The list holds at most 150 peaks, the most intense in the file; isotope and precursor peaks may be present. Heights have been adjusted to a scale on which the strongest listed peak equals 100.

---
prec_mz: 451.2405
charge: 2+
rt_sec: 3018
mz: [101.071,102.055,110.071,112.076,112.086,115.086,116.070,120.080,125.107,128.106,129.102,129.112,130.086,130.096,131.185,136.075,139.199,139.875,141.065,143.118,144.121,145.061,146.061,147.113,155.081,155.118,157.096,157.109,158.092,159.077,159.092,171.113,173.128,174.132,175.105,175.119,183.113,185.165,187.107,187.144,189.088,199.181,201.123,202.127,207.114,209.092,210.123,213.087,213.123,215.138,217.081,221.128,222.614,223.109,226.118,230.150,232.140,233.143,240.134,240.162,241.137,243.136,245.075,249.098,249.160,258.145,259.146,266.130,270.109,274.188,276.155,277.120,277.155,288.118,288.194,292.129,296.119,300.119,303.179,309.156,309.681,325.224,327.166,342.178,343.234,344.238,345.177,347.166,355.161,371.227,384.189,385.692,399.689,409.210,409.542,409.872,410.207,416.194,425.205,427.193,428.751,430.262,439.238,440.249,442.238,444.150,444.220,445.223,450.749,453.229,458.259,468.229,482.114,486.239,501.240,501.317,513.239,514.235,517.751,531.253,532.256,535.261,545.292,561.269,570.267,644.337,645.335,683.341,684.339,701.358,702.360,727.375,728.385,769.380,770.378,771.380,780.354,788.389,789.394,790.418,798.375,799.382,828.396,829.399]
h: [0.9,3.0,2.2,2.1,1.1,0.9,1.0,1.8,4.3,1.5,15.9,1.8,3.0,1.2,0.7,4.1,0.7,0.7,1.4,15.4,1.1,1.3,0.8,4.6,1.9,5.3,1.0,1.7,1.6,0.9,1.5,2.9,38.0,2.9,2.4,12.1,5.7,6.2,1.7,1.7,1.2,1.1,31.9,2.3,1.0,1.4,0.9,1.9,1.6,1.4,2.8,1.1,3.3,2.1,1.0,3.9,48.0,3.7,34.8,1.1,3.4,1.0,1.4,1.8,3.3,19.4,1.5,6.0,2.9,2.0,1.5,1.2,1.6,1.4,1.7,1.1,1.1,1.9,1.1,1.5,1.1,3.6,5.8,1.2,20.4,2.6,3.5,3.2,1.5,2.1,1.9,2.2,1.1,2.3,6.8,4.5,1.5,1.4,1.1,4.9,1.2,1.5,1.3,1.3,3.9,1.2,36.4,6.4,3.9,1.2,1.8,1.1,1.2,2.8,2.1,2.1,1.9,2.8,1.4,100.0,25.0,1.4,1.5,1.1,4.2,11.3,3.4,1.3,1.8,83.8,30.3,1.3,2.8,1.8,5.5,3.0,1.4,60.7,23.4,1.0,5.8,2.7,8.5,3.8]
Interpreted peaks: {"175.119": "y1 +R", "232.140": "y2 +G", "347.166": "y3 +D", "444.220": "y4 +P", "222.614": "y4²⁺", "531.253": "y5 +S", "266.130": "y5²⁺", "644.337": "y6 +I", "701.358": "y7 +G", "788.389": "y8 +S", "201.123": "b2 +LS", "258.145": "b3 +G", "371.227": "b4 +I", "458.259": "b5 +S", "157.109": "y1-H2O", "158.092": "y1-NH3", "427.193": "y4-NH3", "513.239": "y5-H2O", "683.341": "y7-H2O", "342.178": "y7-H2O²⁺", "770.378": "y8-H2O", "385.692": "y8-H2O²⁺", "183.113": "b2-H2O", "240.134": "b3-H2O", "440.249": "b5-H2O", "173.128": "a2", "230.150": "a3", "343.234": "a4", "442.238": "parent-H2O²⁺", "143.118": "internal GI-CO", "145.061": "internal SG", "171.113": "internal GI", "213.087": "internal PD", "270.109": "internal PDG", "300.119": "internal SPD", "345.177": "internal SGIS", "112.086": "immonium R-NH3", "129.112": "immonium R", "144.121": "internal GI-CO M+1", "174.132": "a2 M+1", "202.127": "b2 M+1", "233.143": "y2 M+1", "241.137": "b3-H2O M+1", "259.146": "b3 M+1", "344.238": "a4 M+1", "445.223": "y4 M+1", "532.256": "y5 M+1", "645.335": "y6 M+1", "702.360": "y7 M+1", "771.380": "y8-H2O M+1", "789.394": "y8 M+1"}
Hits: {"LSGISPDGR": 0.50, "LSGLSPDGR": 0.50}
I/L variants: identical fragment masses.
Precursor neutral mass: 900.466 Da

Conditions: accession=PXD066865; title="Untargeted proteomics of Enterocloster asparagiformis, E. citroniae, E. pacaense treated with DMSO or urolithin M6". Protease: trypsin. Recorded on Orbitrap Fusion.